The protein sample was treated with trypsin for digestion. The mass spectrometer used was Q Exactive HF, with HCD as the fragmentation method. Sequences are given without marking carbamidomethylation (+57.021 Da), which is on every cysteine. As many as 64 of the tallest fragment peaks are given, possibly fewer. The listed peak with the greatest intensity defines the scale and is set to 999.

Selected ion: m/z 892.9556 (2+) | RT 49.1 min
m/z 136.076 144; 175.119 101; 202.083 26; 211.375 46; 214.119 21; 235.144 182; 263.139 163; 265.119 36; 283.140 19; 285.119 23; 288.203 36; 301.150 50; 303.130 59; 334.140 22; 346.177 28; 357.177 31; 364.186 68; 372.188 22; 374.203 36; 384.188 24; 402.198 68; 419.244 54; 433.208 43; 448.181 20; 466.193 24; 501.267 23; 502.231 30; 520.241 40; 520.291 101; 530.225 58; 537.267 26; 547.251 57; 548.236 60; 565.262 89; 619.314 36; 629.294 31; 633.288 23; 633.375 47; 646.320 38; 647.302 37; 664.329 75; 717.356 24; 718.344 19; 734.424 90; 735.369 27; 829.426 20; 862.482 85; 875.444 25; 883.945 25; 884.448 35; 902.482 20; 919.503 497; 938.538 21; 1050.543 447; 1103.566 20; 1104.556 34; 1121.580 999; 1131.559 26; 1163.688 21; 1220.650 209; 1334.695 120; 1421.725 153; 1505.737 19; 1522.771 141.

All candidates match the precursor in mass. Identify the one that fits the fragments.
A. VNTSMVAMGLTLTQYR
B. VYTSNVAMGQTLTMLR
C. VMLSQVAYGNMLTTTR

B = VYTSNVAMGQTLTMLR. The b and y ion matches total 3 for A, 19 for B and 1 for C.

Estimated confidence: 0.99
Interpreted peaks: y10 (1121.580), y8 (919.503), y9 (1050.543), y11 (1220.650), a2 (235.144), b2 (263.139), y13 (1421.725), Y immonium (136.076), y14 (1522.771), y12 (1334.695), y1 (175.119), y4 (520.291), y6 (734.424), b5 (565.262), y7 (862.482), b6 (664.329), int(TSNV) (402.198), b3 (364.186), b5-NH3 (548.236), int(TSN) (303.130), b5-H2O (547.251), y3 (419.244), int(SNV) (301.150), y5 (633.375), b4-H2O (433.208), b6-H2O (646.320), b6-NH3 (647.302), int(YT) (265.119), y2 (288.203), prec-NH3++ (884.448), y10-NH3 (1104.556), b3-H2O (346.177), b7 (735.369), int(SN) (202.083), a5 (537.267), prec-H2O++ (883.945), b7-H2O (717.356), int(YTSN) (466.193), int(TSN-H2O) (285.119), int(SNVA) (372.188), int(NV) (214.119), y10-H2O (1103.566), y8-NH3 (902.482), int(SNV-H2O) (283.140), y14-NH3 (1505.737), b7-NH3 (718.344)